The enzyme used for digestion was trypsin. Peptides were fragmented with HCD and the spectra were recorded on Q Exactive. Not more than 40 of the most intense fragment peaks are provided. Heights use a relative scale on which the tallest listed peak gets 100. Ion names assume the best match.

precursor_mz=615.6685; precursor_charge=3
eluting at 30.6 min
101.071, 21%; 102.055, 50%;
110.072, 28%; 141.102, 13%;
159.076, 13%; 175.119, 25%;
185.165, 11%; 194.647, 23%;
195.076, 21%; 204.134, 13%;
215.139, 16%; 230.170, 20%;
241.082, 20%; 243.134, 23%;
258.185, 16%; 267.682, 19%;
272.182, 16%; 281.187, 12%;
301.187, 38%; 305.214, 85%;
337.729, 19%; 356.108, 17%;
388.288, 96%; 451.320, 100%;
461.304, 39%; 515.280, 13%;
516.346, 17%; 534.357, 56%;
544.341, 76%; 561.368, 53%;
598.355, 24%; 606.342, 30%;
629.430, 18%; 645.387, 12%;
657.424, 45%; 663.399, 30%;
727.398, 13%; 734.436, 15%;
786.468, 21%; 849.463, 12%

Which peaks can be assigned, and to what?
101.071 = a1, 102.055 = imm. E, 272.182 = b2-H2O 2+, 281.187 = b2 2+, 305.214 = tag ion, 337.729 = b3 2+, 451.320 = y1, 515.280 = b6-H2O 2+, 534.357 = y2-CH4SO, 544.341 = b2-NH3, 561.368 = b2, 598.355 = y2, 657.424 = b3-NH3, 663.399 = y3-CH4SO, 727.398 = y3, 734.436 = y4-CH4SO, 786.468 = b4-NH3, 849.463 = y5-CH4SO

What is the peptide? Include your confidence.
QK[+304.2071]LEEDAEM[+15.9949]K[+304.2071] - 99%

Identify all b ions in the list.
b2 and b3.

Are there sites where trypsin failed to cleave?
The enzyme failed to cut after K2, giving a count of 1.

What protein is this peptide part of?
Lupus La protein (SSB, P05455), residues 215 to 224.

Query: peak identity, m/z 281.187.
Peak m/z 281.187 -> b2 2+: the first 2 residues (QK), charge 2+.